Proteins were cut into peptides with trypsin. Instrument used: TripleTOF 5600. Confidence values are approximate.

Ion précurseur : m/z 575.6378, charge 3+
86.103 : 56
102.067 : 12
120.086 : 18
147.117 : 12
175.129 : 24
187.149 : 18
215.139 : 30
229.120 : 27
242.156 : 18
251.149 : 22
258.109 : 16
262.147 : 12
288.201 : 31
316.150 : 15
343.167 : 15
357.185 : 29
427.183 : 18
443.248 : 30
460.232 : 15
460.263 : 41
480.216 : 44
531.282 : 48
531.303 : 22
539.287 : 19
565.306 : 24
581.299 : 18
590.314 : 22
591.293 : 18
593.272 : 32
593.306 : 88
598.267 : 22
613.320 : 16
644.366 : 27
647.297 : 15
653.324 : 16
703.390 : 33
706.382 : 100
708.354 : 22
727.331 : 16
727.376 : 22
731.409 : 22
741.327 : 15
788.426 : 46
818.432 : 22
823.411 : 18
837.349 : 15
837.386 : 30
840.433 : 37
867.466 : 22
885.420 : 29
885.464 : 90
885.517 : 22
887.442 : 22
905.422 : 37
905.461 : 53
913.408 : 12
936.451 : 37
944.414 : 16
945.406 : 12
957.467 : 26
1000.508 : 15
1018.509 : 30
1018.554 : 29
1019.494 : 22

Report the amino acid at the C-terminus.
Arginine [R].

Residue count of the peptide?
The peptide is 16 residues long.

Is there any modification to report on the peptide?
None to report.

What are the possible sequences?
IQELENLPGSLAGDLR - 99%

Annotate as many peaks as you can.
y9 at 885.464; y5 at 531.282; y8 at 788.426; b7 at 840.433; y2 at 288.201; y9++ at 443.248; y6 at 644.366; b6 at 727.376; y7 at 731.409; y9-H2O at 867.466; b7-NH3 at 823.411; b5 at 613.320

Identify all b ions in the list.
b5, b6 and b7.

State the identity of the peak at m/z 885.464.
You are looking at y9 at m/z 885.464, which corresponds to the last 9 residues (PGSLAGDLR), charge 1+.